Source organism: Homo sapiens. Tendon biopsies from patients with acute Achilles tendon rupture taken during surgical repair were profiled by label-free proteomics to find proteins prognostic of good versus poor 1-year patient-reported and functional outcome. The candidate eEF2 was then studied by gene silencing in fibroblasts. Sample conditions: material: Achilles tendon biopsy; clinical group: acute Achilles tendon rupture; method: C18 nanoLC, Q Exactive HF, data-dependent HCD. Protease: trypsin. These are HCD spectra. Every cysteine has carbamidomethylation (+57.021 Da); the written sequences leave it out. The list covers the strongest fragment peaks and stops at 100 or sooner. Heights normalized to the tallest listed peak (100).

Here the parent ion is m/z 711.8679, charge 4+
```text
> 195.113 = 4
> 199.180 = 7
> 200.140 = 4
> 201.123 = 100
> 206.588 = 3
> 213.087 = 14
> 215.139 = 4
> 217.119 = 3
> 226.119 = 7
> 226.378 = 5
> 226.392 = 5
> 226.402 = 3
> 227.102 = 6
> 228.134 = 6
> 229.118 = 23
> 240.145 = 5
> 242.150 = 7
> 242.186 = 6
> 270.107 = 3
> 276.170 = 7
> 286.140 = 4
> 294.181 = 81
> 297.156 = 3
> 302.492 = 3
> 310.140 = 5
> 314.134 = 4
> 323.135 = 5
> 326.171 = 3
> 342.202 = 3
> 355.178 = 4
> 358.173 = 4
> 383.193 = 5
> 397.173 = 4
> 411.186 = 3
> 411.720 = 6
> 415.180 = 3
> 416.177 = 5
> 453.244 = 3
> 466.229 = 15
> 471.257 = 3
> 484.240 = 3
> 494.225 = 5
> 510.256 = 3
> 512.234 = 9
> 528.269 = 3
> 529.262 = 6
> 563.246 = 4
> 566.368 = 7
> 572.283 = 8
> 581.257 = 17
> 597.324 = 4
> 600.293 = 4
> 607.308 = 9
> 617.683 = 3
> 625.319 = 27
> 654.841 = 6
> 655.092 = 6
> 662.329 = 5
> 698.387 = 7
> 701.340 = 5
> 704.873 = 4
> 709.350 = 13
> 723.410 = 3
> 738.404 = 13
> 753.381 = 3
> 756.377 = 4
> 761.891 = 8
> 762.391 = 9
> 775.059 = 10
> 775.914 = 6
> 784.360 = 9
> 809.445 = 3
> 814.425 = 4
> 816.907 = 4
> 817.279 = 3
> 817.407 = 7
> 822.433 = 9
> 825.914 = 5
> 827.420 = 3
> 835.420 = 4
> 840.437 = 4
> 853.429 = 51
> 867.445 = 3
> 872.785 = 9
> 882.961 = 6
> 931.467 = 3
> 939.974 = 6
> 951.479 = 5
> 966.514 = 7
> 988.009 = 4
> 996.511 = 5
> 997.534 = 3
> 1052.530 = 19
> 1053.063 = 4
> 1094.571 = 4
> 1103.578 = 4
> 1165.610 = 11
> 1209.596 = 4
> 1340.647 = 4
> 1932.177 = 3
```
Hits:
- DLPPDTTLLDLQNN[Deamidated]KITEIKDGDFK [moderate]
- DLPPDTTLLDLQN[Deamidated]NKITEIKDGDFK [very low]
The peaks do not settle the modification site.
Protein: Decorin (DCN, P07585); Location: 78-102; Precursor neutral mass: 2843.442 Da
Fragment matches (first sequence): 294.181 is y2, 466.229 is y4, 581.257 is y5, 709.350 is y6, 355.178 is y6^2+, 822.433 is y7, 411.720 is y7^2+, 951.479 is y8, 1052.530 is y9, 1165.610 is y10, 704.873 is y12^2+, 761.891 is y13^2+, 825.914 is y14^2+, 939.974 is y16^2+, 996.511 is y17^2+, 1053.063 is y18^2+, 1103.578 is y19^2+, 872.785 is y23^3+, 654.841 is y23^4+, 229.118 is b2, 326.171 is b3, 853.429 is b8, 966.514 is b9, 276.170 is y2-H2O, 563.246 is y5-H2O, 753.381 is y13-NH3^2+, 816.907 is y14-H2O^2+, 817.407 is y14-NH3^2+, 931.467 is y16-NH3^2+, 988.009 is y17-NH3^2+, 1094.571 is y19-H2O^2+, 835.420 is b8-H2O, 201.123 is a2, 195.113 is int(PP), 213.087 is int(PD), 215.139 is int(TL), 242.150 is int(LQ), 242.186 is int(KI), 310.140 is int(PPD), 314.134 is int(PDT), 342.202 is int(LLD), 358.173 is int(NN[Deamidated]K), 411.186 is int(PPDT), 415.180 is int(PDTT), 416.177 is int(KDGD), 471.257 is int(NN[Deamidated]KI), 512.234 is int(PPDTT), 528.269 is int(PDTTL), 625.319 is int(PPDTTL), 655.092 is y23^4+ 13C, 762.391 is y13^2+ 13C